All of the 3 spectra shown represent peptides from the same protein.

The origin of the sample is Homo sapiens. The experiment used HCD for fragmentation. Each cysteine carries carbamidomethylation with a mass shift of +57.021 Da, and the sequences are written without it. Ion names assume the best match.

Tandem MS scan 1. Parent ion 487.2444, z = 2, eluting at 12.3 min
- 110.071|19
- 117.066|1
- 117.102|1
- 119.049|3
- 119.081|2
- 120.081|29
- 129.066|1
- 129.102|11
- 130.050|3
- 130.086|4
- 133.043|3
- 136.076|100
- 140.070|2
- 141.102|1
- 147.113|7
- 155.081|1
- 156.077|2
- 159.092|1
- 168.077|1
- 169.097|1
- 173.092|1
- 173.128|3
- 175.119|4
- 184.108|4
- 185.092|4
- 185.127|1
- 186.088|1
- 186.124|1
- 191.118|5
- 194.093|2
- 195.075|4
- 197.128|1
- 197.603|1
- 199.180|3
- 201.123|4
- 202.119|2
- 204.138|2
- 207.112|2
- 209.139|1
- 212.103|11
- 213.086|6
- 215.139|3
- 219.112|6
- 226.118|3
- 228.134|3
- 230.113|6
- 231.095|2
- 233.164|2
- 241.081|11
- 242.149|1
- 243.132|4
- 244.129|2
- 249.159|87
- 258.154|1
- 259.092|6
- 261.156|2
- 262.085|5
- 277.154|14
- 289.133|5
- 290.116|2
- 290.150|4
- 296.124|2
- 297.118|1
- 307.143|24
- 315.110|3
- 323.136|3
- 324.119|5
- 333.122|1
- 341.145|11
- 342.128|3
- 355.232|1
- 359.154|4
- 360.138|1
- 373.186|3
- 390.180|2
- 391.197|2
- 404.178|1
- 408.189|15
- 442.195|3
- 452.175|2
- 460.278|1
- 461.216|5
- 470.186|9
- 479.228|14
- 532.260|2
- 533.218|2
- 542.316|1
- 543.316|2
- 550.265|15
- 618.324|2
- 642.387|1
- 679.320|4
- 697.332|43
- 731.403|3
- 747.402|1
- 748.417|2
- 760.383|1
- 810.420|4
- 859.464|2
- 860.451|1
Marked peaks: 136.076 is immonium Y; 249.159 is a2+; 697.332 is y6+; 120.081 is immonium F; 307.143 is y2+; 408.189 is y3+; 550.265 is y5+; 277.154 is b2+; 479.228 is y4+; 129.102 is y1-H2O+; 147.113 is y1+; 219.112 is FA internal; 262.085 is TC internal; 461.216 is y4-H2O+; 191.118 is FA-CO internal; 289.133 is y2-H2O+; 130.086 is y1-NH3+; 679.320 is y6-H2O+; 810.420 is y7+; 290.150 is FAA internal; 133.043 is immonium C(cam); 226.118 is AAT-H2O internal; 315.110 is ATC-H2O internal; 391.197 is FAAT internal; 244.129 is AAT internal; 390.180 is y3-H2O+; 290.116 is y2-NH3+; 333.122 is ATC internal; 173.092 is AT internal; 155.081 is AT-H2O internal
Potential peptides:
1. YIFAATCK [confident, 99%]

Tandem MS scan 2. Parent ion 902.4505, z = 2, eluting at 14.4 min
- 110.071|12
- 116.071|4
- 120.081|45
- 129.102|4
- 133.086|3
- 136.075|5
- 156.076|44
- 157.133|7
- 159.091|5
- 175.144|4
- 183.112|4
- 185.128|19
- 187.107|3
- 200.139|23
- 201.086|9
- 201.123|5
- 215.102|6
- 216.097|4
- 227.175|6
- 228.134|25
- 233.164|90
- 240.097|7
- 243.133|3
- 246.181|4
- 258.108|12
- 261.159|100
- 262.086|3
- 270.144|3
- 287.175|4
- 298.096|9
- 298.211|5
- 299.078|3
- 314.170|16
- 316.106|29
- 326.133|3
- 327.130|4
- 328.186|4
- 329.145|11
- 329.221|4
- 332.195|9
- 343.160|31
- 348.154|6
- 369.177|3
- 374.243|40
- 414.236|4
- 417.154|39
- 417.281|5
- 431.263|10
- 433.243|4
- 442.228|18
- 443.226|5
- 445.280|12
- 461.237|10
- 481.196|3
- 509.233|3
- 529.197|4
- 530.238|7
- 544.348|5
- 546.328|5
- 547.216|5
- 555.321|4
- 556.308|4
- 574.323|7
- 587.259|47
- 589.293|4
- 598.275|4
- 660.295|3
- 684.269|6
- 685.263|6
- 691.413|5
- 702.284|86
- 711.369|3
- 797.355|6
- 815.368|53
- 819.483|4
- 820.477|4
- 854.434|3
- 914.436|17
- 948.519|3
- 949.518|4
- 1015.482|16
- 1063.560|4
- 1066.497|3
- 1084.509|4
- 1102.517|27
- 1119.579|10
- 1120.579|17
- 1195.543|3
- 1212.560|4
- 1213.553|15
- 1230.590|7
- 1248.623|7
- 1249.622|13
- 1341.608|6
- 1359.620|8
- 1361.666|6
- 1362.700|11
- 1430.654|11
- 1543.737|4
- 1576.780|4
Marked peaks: 261.159 is b2+; 233.164 is a2+; 702.284 is y6+; 815.368 is y7+; 587.259 is y5+; 120.081 is immonium F; 156.076 is y1+; 374.243 is b3+; 417.154 is y3+; 316.106 is y2+; 1102.517 is y10+; 185.128 is LA internal; 442.228 is LAEQ internal; 914.436 is y8+; 314.170 is LAE internal; 1015.482 is y9+; 1213.553 is y11-NH3+; 445.280 is b4+; 258.108 is EQ internal; 110.071 is immonium H; 1430.654 is y13+; 329.145 is AEQ internal; 298.096 is y2-H2O+; 201.086 is AE internal; 1359.620 is y12+; 240.097 is EQ-H2O internal; 530.238 is y4+; 574.323 is b5+; 157.133 is LA-CO internal; 797.355 is y7-H2O+; 684.269 is y6-H2O+; 1341.608 is y12-H2O+; 227.175 is IL internal; 685.263 is y6-NH3+; 298.211 is ILA internal; 201.123 is TV internal; 546.328 is a5+; 1212.560 is y11-H2O+; 1543.737 is y14+; 1084.509 is y10-H2O+; 556.308 is b5-H2O+; 216.097 is QS internal; 328.186 is VIN[Deamidated] internal; 183.112 is TV-H2O internal; 262.086 is TC internal
Potential peptides:
1. FILAEQSTVIN[Deamidated]GITCH [confident, 99%]

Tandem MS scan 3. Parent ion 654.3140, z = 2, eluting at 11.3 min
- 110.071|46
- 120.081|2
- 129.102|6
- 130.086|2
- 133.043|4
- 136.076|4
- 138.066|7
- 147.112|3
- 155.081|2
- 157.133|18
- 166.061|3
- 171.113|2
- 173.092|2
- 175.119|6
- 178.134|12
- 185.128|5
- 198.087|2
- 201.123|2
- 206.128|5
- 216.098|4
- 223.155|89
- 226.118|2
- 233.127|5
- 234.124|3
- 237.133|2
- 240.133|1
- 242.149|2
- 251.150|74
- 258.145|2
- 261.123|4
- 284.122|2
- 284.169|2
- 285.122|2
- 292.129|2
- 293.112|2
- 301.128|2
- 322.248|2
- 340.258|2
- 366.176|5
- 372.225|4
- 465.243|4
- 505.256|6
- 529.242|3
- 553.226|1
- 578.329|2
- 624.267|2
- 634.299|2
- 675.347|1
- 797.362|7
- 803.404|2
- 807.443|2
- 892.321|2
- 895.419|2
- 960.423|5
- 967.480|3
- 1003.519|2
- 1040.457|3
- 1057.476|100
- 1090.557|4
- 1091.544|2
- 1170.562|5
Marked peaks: 1057.476 is y8+; 223.155 is a2+; 251.150 is b2+; 110.071 is immonium H; 797.362 is y6+; 175.119 is y1+; 505.256 is y4+; 960.423 is y7+; 1170.562 is y9+; 233.127 is PY-CO internal; 136.076 is immonium Y; 133.043 is immonium C(cam); 261.123 is PY internal; 529.242 is y8++; 1040.457 is y8-NH3+; 634.299 is y5+; 293.112 is YE internal; 624.267 is PYYEA internal; 553.226 is PYYE internal
Potential peptides:
1. HLPYYEACVR [confident, 99%]
Further peaks fit a co-eluting peptide: DLHVISNDVCAQVHPQK (3+, m/z 654.00): 147.112 is y1+; 366.176 is b3+; 372.225 is y3+; 465.243 is b4+; 578.329 is b5+; 807.443 is y7+; 967.480 is y8+

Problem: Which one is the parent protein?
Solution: Mucin-6 (MUC6, Q6W4X9).